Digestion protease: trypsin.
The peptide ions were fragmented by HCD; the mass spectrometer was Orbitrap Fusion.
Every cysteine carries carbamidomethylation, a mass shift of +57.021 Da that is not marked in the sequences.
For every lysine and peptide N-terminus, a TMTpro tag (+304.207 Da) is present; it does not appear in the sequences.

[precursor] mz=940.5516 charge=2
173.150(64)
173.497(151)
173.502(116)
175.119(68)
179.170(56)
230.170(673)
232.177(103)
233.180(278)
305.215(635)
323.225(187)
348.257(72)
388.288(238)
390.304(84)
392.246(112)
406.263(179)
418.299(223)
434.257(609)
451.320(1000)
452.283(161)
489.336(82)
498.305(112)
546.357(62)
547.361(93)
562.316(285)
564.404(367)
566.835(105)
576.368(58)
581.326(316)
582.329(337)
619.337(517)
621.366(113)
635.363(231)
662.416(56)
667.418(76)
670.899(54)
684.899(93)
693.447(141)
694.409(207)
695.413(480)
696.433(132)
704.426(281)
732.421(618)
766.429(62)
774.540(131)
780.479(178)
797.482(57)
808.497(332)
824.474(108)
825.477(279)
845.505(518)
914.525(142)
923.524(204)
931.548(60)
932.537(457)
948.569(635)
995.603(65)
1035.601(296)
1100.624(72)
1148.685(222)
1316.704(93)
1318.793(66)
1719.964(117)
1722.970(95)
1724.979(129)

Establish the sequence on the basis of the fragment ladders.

The 2+ precursor at m/z 940.5516 corresponds to a neutral mass of 1879.089 Da.

y-ion ladder, read starting at the C-terminus, from H2O plus a proton (19.018):
y1 451.320: +432.302 = K(+304.21)
y2 564.404: +113.084 = L/I
y3 693.447: +129.043 = E
y4 780.479: +87.032 = S
y6 948.569: +168.090 = a gap that may be A + P (this step gives no order)
y7 1035.601: +87.032 = S
y8 1148.685: +113.084 = L/I
y10 1318.793: +170.108 = a gap that may be A + V, or G + L/I (this step gives no order)
Taking the last y ion from MH+ leaves 561.30 = a gap that may be C(+57.02) + P, or E + Q, after taking off the terminal +304.21 (this step gives no order)

Beginning at a proton (1.007), read the b ions from the N-terminus:
b1 434.257: +433.250 = E with the terminal +304.21
b2 562.316: +128.059 = Q
b3 619.337: +57.021 = G
b4 732.421: +113.084 = L/I
b5 845.505: +113.084 = L/I
b6 932.537: +87.032 = S
b8 1100.624: +168.087 = a gap that may be A + P (this step gives no order)
b10 1316.704: +216.080 = a gap that may be D + T, or E + S (this step gives no order)
How far from the last b ion to MH+ minus water? 545.38 = a gap that may be K(+304.21) + L/I (this step gives no order)

Partial sequence: EQGLLS{168.087}SELK. Each L may be isoleucine.

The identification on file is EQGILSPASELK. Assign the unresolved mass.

168.087: PA, 168.090 by calculation
Total: 1879.091 Da calculated, 1879.089 Da from the precursor.

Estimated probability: 99%
Peak identities:
305.215	intact tag
406.263	a1
434.257	b1
451.320	y1
562.316	b2
564.404	y2
619.337	b3
693.447	y3
704.426	a4
732.421	b4
780.479	y4
845.505	b5
914.525	b6-H2O
931.548	p-H2O^2
932.537	b6
948.569	y6
1035.601	y7
1100.624	b8
1148.685	y8
1316.704	b10
1318.793	y10